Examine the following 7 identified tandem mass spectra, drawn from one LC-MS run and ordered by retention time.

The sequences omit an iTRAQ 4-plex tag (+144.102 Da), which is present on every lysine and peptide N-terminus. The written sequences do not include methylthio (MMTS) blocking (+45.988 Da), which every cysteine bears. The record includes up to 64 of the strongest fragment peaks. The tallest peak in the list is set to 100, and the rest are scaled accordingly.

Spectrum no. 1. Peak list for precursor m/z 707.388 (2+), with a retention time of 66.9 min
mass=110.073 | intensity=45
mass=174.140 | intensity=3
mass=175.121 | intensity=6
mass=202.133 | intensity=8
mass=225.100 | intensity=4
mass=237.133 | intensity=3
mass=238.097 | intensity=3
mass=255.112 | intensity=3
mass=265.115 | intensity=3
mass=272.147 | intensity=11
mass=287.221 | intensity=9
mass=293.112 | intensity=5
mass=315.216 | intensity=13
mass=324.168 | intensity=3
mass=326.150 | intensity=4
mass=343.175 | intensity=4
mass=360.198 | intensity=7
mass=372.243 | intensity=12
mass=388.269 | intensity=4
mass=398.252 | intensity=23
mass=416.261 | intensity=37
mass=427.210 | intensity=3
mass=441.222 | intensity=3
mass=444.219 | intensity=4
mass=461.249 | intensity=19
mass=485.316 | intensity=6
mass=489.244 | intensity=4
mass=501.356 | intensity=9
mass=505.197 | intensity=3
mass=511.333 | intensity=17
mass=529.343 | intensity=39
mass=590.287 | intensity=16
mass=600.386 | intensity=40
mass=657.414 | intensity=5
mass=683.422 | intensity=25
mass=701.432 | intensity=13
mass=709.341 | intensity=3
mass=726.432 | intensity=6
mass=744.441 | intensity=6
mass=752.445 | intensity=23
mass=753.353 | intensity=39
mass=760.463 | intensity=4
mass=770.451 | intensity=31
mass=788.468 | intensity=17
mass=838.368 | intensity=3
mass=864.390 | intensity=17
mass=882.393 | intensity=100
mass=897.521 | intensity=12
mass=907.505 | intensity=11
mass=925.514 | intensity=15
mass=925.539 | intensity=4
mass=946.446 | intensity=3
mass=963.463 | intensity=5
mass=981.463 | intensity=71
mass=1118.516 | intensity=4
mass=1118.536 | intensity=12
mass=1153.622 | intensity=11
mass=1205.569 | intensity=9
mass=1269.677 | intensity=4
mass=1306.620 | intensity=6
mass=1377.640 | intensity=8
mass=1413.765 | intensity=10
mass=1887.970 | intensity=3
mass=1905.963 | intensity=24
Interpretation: GSAEILIQPGER [90%]
Formula: C58[13C]3H104N17[15N]O20; Protein: dUTP diphosphatase (DN052_06435, A0A2W1K6J0); Order not shown by the fragments: S2-A3, I5-E11
Marked peaks: 175.121: y1; 202.133: b1; 343.175: y3-H2O; 360.198: b3; 461.249: a4; 489.244: b4; 925.539: y8

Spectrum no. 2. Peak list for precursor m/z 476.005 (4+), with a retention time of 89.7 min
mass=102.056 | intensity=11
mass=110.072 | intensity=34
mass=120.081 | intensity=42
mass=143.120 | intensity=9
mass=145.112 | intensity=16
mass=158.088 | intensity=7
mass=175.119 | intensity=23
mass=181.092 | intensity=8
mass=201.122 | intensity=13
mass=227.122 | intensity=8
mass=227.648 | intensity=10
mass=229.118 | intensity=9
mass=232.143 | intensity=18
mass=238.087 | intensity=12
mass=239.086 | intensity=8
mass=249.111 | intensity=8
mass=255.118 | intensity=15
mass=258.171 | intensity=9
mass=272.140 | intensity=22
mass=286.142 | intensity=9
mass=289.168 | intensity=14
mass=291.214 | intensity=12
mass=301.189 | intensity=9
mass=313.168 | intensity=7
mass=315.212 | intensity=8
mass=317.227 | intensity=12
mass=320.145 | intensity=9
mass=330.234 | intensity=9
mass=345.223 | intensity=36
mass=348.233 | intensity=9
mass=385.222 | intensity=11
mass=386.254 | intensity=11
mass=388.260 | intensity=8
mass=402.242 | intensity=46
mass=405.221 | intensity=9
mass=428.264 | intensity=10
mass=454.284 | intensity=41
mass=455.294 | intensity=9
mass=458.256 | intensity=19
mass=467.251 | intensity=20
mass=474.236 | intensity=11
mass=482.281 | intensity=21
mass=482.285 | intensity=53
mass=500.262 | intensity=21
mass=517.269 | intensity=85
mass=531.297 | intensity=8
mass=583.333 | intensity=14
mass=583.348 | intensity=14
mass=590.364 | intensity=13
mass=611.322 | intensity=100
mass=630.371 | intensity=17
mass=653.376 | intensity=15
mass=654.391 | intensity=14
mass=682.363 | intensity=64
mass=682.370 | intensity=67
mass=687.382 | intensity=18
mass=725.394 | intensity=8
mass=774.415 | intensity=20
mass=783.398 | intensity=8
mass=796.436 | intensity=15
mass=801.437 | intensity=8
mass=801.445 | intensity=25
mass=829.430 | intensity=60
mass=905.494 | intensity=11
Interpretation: SLHEAFIGQSGIDLNR [99%]
Formula: C80[13C]3H133N24[15N]O26; Protein: Aspartyl/glutamyl-tRNA(Asn/Gln) amidotransferase subunit B (gatB, A0A2W1KDT3); Order not shown by the fragments: I7-Q9, G11-I12, L14-N15
Marked peaks: 102.056: E immonium; 110.072: H immonium; 120.081: F immonium; 175.119: y1; 201.122: internal ID-CO; 229.118: internal ID; 232.143: b1; 272.140: y2-NH3; 286.142: internal GID; 317.227: a2; 345.223: b2; 385.222: y3-NH3; 402.242: y3; 454.284: a3; 482.285: b3; 517.269: y4; 583.333: a4; 611.322: b4; 682.363: b5; 687.382: y6; 774.415: y7; 801.437: a6; 829.430: b6

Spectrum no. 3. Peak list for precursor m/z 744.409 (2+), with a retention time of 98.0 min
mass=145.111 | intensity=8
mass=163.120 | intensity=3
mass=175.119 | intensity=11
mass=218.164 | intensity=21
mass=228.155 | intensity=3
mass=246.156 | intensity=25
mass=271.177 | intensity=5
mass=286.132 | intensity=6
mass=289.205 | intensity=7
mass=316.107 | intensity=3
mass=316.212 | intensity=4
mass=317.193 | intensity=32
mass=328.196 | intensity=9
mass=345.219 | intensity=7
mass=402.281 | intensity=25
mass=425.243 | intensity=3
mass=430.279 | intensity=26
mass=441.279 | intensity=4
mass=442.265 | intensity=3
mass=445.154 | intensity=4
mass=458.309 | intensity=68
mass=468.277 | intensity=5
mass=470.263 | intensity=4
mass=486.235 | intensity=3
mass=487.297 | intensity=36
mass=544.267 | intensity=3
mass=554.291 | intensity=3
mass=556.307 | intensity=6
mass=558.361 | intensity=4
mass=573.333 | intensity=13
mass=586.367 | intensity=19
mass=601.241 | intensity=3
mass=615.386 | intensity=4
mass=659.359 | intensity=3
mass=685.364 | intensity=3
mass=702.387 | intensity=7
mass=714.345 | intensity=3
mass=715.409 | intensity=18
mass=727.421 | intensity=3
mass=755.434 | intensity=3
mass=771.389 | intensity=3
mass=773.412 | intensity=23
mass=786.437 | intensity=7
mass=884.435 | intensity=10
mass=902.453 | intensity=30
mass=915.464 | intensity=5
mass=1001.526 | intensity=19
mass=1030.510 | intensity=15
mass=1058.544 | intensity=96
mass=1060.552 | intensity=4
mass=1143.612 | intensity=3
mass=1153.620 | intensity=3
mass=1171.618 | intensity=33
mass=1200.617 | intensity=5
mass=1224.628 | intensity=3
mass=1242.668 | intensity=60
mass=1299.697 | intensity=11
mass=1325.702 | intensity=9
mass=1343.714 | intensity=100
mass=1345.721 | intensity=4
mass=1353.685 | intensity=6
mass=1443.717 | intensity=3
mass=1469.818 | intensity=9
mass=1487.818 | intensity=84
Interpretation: TALGVEAEDLGLR [99%]
Formula: C61[13C]3H110N17[15N]O22; Protein: Glutamate synthase large subunit (DN052_03995, A0A2W1KSB4); Order not shown by the fragments: none
Marked peaks: 175.119: y1; 218.164: a1; 246.156: b1; 271.177: y2-NH3; 317.193: b2; 328.196: y3-NH3; 345.219: y3; 402.281: a3; 430.279: b3; 441.279: y4-NH3; 445.154: internal EAED; 458.309: y4; 487.297: b4; 556.307: y5-NH3; 573.333: y5; 586.367: b5; 702.387: y6; 715.409: b6; 773.412: y7; 786.437: b7; 884.435: y8-H2O; 902.453: y8; 1001.526: y9; 1030.510: b9; 1058.544: y10; 1143.612: b10; 1153.620: y11-H2O; 1171.618: y11; 1200.617: b11; 1242.668: y12; 1487.818: prec

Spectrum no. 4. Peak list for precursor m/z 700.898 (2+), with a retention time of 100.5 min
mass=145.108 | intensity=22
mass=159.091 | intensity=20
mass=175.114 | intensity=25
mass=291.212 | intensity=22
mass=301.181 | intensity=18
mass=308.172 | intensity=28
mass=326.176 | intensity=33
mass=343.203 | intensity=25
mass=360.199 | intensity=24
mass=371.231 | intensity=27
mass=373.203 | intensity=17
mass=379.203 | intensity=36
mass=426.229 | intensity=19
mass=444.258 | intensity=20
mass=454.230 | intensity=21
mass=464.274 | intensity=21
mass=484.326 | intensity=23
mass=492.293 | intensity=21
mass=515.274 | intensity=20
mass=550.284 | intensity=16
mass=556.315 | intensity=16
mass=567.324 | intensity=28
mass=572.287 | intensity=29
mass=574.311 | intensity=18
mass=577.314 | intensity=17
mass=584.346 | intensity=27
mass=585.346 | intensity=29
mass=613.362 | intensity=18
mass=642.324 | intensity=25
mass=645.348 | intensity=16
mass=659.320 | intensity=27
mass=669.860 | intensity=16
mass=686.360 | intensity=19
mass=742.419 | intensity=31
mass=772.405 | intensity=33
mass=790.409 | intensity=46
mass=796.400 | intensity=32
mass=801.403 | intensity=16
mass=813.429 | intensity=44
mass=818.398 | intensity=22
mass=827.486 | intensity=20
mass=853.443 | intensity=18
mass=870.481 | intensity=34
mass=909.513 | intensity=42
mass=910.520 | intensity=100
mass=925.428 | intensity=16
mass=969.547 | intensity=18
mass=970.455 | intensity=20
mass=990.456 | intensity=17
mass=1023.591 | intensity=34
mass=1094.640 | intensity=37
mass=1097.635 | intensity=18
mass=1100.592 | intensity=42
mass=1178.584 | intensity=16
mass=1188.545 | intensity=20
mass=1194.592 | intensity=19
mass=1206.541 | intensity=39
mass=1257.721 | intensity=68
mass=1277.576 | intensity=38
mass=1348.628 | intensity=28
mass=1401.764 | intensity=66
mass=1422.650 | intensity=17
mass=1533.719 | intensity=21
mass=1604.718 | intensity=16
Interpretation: YALPLDQIPAR [90%]
Formula: C62[13C]3H105N16[15N]O17; Protein: Penicillin-binding protein 1A (DN052_14710, A0A2W1KKE8); Order not shown by the fragments: P4-D6, Q7-I8, P9-R11
Marked peaks: 145.108: intact tag; 308.172: b1; 326.176: y3-NH3; 343.203: y3; 379.203: b2; 492.293: b3; 567.324: y5-NH3; 584.346: y5; 909.513: y8

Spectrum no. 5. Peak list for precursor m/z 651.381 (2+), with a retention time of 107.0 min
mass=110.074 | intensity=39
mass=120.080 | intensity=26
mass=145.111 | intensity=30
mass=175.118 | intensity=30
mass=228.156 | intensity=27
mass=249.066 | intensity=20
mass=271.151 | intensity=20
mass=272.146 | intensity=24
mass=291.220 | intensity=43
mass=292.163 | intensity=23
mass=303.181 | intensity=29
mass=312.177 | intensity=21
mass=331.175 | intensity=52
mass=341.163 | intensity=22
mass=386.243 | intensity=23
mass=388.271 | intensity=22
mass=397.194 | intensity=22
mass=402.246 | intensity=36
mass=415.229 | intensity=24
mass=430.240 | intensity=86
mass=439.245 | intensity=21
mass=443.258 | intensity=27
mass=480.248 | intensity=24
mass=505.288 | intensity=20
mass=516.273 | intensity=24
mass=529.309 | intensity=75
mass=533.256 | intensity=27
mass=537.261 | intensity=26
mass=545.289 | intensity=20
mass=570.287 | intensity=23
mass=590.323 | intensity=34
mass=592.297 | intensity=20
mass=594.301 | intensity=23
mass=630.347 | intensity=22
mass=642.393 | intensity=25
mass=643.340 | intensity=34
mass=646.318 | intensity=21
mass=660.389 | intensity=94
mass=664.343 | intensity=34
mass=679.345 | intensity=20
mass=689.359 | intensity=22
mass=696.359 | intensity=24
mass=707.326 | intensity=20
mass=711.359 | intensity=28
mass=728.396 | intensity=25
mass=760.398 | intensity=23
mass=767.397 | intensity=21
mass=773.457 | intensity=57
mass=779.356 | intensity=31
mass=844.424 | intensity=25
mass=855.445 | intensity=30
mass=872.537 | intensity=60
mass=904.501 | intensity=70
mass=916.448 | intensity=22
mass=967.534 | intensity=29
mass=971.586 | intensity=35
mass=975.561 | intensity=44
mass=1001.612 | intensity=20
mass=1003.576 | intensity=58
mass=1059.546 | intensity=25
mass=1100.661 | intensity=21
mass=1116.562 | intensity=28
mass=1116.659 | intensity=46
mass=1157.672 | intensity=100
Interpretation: GEVVIPVAAFR [99%]
Formula: C58[13C]3H100N15[15N]O15; Protein: DNA ligase (ligA, B5EP61); Order not shown by the fragments: P6-F10
Marked peaks: 120.080: F immonium; 145.111: intact tag; 175.118: y1; 303.181: a2; 331.175: b2; 402.246: a3; 430.240: b3; 529.309: b4; 642.393: b5; 660.389: y6; 773.457: y7; 872.537: y8; 971.586: y9; 1100.661: y10

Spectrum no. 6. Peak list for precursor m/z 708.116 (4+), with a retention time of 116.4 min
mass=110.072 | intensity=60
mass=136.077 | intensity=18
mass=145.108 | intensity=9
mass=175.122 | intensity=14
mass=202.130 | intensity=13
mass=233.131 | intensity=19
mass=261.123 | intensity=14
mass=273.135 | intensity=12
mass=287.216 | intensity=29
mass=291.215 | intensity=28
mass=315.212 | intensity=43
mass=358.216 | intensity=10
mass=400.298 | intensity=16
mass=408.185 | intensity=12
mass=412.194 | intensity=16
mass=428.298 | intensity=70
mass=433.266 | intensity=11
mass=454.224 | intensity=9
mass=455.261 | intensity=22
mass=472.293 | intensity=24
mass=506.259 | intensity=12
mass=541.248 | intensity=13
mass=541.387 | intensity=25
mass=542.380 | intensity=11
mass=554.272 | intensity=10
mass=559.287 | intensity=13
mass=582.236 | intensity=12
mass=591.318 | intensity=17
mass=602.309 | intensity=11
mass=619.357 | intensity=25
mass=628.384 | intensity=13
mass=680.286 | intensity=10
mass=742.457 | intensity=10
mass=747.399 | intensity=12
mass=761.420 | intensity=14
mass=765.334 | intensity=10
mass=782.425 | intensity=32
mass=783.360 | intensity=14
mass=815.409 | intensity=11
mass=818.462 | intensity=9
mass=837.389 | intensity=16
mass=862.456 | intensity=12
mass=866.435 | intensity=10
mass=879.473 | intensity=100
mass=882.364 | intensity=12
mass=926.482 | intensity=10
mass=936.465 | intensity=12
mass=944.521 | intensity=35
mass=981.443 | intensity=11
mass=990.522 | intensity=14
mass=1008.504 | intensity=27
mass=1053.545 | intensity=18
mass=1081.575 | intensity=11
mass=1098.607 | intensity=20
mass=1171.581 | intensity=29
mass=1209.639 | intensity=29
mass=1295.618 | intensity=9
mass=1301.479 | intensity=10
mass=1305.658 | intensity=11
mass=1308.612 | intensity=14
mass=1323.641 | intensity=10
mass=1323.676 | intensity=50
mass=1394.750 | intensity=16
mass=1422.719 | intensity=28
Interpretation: GLLLSGGSDHQNVVHYEPYFPTVR [99%]
Formula: C126[13C]3H193N34[15N]O37; Protein: Radical SAM protein (DN052_09085, A0A2W1K298); Order not shown by the fragments: S5-G7, S8-D9, P21-V23
Marked peaks: 110.072: H immonium; 136.077: Y immonium; 145.108: intact tag; 175.122: y1; 202.130: b1; 233.131: internal PY-CO; 261.123: internal PY; 287.216: a2; 315.212: b2; 400.298: a3; 428.298: b3; 455.261: y4-NH3; 472.293: y4; 541.387: b4; 619.357: y5; 742.457: b7; 761.420: b14++; 782.425: y6; 862.456: y7-NH3; 866.435: y14-NH3++; 879.473: y7; 944.521: b9; 990.522: y8-H2O; 1008.504: y8; 1081.575: b10; 1171.581: y9; 1209.639: b11; 1305.658: b12-H2O; 1308.612: y10; 1323.676: b12; 1394.750: a13; 1422.719: b13

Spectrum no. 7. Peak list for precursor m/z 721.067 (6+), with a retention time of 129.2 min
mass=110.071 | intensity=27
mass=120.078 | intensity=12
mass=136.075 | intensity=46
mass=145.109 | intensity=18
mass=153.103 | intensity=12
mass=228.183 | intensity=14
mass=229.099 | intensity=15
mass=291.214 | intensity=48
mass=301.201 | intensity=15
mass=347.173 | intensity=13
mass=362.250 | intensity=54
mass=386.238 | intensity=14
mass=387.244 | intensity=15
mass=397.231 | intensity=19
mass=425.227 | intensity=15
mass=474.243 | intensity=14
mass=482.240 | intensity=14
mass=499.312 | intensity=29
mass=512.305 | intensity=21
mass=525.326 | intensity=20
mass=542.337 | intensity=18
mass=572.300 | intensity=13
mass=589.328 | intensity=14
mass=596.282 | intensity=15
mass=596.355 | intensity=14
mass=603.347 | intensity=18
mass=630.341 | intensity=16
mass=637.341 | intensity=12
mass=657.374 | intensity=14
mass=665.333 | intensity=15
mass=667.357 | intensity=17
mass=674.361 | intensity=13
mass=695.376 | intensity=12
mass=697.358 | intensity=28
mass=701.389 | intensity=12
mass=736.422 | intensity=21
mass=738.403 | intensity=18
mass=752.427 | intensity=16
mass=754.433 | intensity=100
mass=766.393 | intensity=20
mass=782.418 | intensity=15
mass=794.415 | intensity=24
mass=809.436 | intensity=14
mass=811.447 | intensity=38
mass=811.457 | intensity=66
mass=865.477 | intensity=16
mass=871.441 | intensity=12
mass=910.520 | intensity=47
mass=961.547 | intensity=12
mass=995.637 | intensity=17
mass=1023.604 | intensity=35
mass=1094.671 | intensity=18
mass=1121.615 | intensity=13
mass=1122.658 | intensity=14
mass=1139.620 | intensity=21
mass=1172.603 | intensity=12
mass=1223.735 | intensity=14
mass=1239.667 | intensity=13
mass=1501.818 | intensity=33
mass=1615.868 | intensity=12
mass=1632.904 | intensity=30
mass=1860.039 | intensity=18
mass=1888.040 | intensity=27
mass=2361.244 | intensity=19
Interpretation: AGIRPGDVIVTYDNKPVYNVGQLPPMVGNTLPGTHAK [90%]
Formula: C186[13C]9H314N51[15N]3O54S; Protein: Probable periplasmic serine endoprotease DegP-like (DN052_10560, A0A2W1KEG6); Order not shown by the fragments: A1-D7, Y12-D13, P16-N19, V20-L23, P24-V27, G28-L31, G33-T34
Marked peaks: 110.071: H immonium; 136.075: Y immonium; 145.109: intact tag; 229.099: internal PM; 291.214: y1; 362.250: y2; 387.244: internal NK; 397.231: b7-H2O++; 482.240: internal PPMVG; 499.312: y3; 512.305: b9++; 525.326: b4-NH3; 596.282: internal PPMVGN; 657.374: y5; 665.333: internal YDNK; 736.422: y6-H2O; 754.433: y6; 782.418: y14++; 794.415: b7-NH3; 811.457: b7; 910.520: b8; 1023.604: b9; 1094.671: a10; 1121.615: y10-H2O; 1122.658: b10; 1139.620: y10; 1223.735: b11; 1501.818: b13; 1615.868: b14; 1888.040: b15; 2361.244: b19

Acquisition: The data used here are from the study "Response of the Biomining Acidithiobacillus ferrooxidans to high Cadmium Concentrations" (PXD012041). Species: Acidithiobacillus ferrooxidans ATCC 53993. The study asks how the biomining acidophile Acidithiobacillus ferrooxidans ATCC 53993 copes with high cadmium concentrations. Cells grown without cadmium, cells adapted to 100 mM CdSO4 and cells given a 60 min shock in 75 mM CdSO4 were compared by iTRAQ 4-plex quantitative proteomics. The three labelled samples were pooled into one mix, which was injected three times as technical replicates. Protein cleavage by trypsin. Mass spectrometer: TripleTOF 5600.